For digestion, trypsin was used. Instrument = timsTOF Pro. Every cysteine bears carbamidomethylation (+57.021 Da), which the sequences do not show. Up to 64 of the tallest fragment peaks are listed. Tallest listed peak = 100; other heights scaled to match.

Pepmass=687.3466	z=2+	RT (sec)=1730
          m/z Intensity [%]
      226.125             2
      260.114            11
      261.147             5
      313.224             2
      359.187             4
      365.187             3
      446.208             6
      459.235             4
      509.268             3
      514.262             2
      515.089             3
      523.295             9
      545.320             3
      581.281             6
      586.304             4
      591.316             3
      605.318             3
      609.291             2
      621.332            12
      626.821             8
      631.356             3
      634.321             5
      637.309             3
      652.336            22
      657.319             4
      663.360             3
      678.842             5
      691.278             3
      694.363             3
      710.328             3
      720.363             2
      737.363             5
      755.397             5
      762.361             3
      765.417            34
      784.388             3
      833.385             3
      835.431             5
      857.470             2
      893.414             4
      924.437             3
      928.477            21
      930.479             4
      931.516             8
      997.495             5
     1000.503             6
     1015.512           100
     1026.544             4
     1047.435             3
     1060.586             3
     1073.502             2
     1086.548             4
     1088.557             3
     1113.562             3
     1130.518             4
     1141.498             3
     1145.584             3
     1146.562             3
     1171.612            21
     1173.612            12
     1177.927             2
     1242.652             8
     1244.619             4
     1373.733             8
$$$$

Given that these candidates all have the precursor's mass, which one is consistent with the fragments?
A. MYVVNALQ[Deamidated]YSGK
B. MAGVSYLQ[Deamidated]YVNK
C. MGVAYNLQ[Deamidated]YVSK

B
Counting the matched b and y ions gives 1 for A, 9 for B and 3 for C.

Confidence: 95%
Peak identities: 446.208 is b5+; 523.295 is y4+; 586.304 is y10++; 652.336 is y5+; 678.842 is precursor-NH3++; 765.417 is y6+; 833.385 is b8-H2O+; 928.477 is y7+; 997.495 is y8-H2O+; 1015.512 is y8+; 1171.612 is y10+; 1242.652 is y11+